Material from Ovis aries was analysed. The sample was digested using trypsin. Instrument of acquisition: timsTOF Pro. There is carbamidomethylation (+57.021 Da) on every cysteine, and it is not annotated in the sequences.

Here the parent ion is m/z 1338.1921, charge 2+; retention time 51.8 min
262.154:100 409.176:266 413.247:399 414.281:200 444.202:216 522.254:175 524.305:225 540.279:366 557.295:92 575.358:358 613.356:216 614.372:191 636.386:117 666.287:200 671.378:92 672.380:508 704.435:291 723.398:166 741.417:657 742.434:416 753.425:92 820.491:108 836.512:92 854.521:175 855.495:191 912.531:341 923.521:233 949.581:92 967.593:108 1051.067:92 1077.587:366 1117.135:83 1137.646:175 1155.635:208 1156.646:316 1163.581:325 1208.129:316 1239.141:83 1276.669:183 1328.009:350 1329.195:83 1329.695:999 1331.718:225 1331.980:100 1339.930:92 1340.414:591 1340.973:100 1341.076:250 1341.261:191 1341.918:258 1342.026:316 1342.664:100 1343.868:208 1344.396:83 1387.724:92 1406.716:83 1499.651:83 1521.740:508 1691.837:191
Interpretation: SLQDIIAILGMDELSEEDKLTVSR, 90%
Monoisotopic mass: 2674.3735 Da | Precursor error: -1.4 ppm | Bonds covered: 9 of 23 | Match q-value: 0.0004 | Residues whose order the peaks leave open: S1-D4, I6-A7, G10-M11, D12-E13, S15-K19, L20-V22, S23-R24
Interpreted peaks: 262.15 is y2, 444.20 is b4, 557.30 is b5, 575.36 is y5, 723.40 is b7-18, 741.42 is b7, 949.58 is b9-18, 967.59 is b9, 1137.65 is b11-18, 1155.64 is b11, 1163.58 is y10, 1276.67 is y11, 1329.20 is precursor-18^2+, 1329.70 is precursor-17^2+, 1387.72 is y12-18